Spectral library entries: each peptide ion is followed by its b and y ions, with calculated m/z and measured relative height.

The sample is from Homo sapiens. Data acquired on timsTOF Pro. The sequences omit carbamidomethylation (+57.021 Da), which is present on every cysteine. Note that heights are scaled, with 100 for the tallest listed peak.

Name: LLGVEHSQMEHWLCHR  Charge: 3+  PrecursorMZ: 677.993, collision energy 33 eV
284.197; 33 <b3>
312.178; 28 <y2>
386.190; 46 <y5++>
454.719; 50 <y6++>
472.209; 40 <y3>
585.293; 100 <y4>
649.367; 52 <b6>
692.306; 38 <y10++>
724.343; 70 <b12++>
760.835; 30 <y11++>
771.372; 55 <y5>
780.885; 47 <b13++>
825.357; 55 <y12++>
864.457; 55 <b8>
903.402; 74 <y14++>
908.431; 32 <y6>
959.944; 46 <y15++>
995.498; 38 <b9>
1037.473; 58 <y7>
1124.541; 35 <b10>
1168.514; 19 <y8>
1383.604; 19 <y10>

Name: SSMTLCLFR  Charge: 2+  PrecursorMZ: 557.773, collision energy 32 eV
407.159; 29 <b4>
435.271; 27 <y3>
520.244; 23 <b5>
595.302; 91 <y4>
708.386; 52 <y5>
809.434; 100 <y6>
940.427; 73 <b8>
940.474; 69 <y7>
1027.506; 15 <y8>

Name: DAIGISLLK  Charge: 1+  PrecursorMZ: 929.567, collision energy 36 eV
460.313; 47 <y4>
470.261; 75 <b5>
557.293; 88 <b6>
573.397; 100 <y5>
630.419; 68 <y6>
670.377; 23 <b7>
743.503; 77 <y7>
783.461; 63 <b8>
814.540; 58 <y8>

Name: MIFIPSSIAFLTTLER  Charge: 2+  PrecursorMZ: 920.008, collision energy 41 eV
245.132; 97 <b2>
392.200; 74 <b3>
505.284; 81 <b4>
518.293; 51 <y4>
619.341; 48 <y5>
689.369; 43 <b6>
732.425; 51 <y6>
879.493; 50 <y7>
950.531; 42 <y8>
960.522; 71 <b9>
1150.647; 41 <y10>
1334.731; 62 <y12>
1447.816; 100 <y13>

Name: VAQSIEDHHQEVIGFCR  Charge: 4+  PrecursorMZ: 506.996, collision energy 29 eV
482.218; 21 <y3>
539.240; 42 <y4>
573.270; 42 <b10++>
637.792; 25 <b11++>
641.809; 100 <y10++>
652.324; 71 <y5>
687.326; 35 <b12++>
751.392; 29 <y6>
880.416; 51 <b8>
880.435; 25 <y7>
1008.493; 15 <y8>
1017.475; 28 <b9>
1145.552; 27 <y9>

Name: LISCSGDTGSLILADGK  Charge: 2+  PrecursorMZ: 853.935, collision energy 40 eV
314.207; 100 <b3>
390.198; 37 <y4>
474.238; 26 <b4>
503.282; 20 <y5>
561.270; 23 <b5>
616.366; 41 <y6>
729.451; 40 <y7>
733.319; 16 <b7>
816.483; 52 <y8>
834.366; 23 <b8>
873.504; 12 <y9>
974.552; 12 <y10>
978.420; 26 <b10>
1091.504; 28 <b11>
1146.600; 23 <y12>
1204.588; 8 <b12>
1233.632; 33 <y13>
1393.663; 25 <y14>
1480.695; 16 <y15>

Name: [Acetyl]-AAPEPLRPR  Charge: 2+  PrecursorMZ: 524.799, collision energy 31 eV
272.172; 75 <y2>
428.273; 18 <y3>
541.357; 63 <y4>
638.410; 100 <y5>
767.452; 67 <y6>
777.425; 72 <b7>
864.505; 59 <y7>
874.478; 51 <b8>